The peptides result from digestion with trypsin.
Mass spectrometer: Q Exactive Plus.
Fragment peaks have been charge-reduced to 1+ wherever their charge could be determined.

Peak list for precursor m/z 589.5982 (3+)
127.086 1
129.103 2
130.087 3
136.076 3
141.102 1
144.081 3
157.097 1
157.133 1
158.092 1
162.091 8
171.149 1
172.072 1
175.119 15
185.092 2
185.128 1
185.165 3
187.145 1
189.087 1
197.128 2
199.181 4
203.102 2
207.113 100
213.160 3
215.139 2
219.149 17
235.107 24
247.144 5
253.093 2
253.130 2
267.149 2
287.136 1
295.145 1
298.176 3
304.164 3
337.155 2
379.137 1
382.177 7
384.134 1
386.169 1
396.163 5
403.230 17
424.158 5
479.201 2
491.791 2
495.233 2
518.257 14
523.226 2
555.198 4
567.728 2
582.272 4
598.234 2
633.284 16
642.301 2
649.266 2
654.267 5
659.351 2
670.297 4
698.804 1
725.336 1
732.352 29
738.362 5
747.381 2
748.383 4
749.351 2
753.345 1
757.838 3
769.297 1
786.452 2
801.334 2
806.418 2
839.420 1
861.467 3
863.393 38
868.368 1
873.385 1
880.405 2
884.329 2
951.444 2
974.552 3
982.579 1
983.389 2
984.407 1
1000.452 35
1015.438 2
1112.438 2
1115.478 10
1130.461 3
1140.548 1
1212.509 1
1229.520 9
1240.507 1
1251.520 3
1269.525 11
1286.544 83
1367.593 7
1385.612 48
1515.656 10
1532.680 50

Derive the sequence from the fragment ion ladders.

Neutral mass 1765.773 Da (precursor m/z 589.5982, 3+).

Series: y; read from: C-terminus; start: water plus a proton (19.018):
y1 175.119: +156.101 = R
y2 304.164: +129.045 = E
y3 403.230: +99.066 = V
y4 518.257: +115.027 = D
y5 633.284: +115.027 = D
y6 732.352: +99.068 = V
y7 863.393: +131.041 = M
y8 1000.452: +137.059 = H
y9 1115.478: +115.026 = D
y10 1229.520: +114.042 = N
y11 1286.544: +57.024 = G
y12 1385.612: +99.068 = V
y13 1532.680: +147.068 = F
Mass difference, last y ion to MH+: 234.10 = perhaps A + Y, or F + S, or H + P (order unknown)

Reading from the N-terminal end, the b series starts at a proton (1.007):
b2 235.107: +234.100 = perhaps A + Y, or F + S, or H + P (order unknown)
b3 382.177: +147.070 = F

From these steps alone: <gap 234.100>FVGNDHMVDDVER.

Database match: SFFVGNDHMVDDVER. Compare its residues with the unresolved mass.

234.100: SF, 234.100 by calculation
Calculated mass 1765.773 Da; observed 1765.773 Da.

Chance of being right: 99%
Fragment assignments:
m/z 129.103: int. VG-CO
m/z 157.097: int. VG
m/z 158.092: y1-NH3
m/z 172.072: int. GN
m/z 175.119: y1
m/z 207.113: a2
m/z 219.149: int. FV-CO
m/z 235.107: b2
m/z 247.144: int. FV
m/z 253.093: int. DH
m/z 267.149: int. FF-CO
m/z 287.136: y2-NH3
m/z 295.145: int. FF
m/z 304.164: y2
m/z 382.177: b3
m/z 384.134: int. DHM
m/z 386.169: int. VGND
m/z 403.230: y3
m/z 424.158: int. GNDH
m/z 518.257: y4
m/z 633.284: y5
m/z 732.352: y6
m/z 757.838: y13-H2O++
m/z 863.393: y7
m/z 1000.452: y8
m/z 1115.478: y9
m/z 1229.520: y10
m/z 1269.525: y11-NH3
m/z 1286.544: y11
m/z 1367.593: y12-H2O
m/z 1385.612: y12
m/z 1515.656: y13-NH3
m/z 1532.680: y13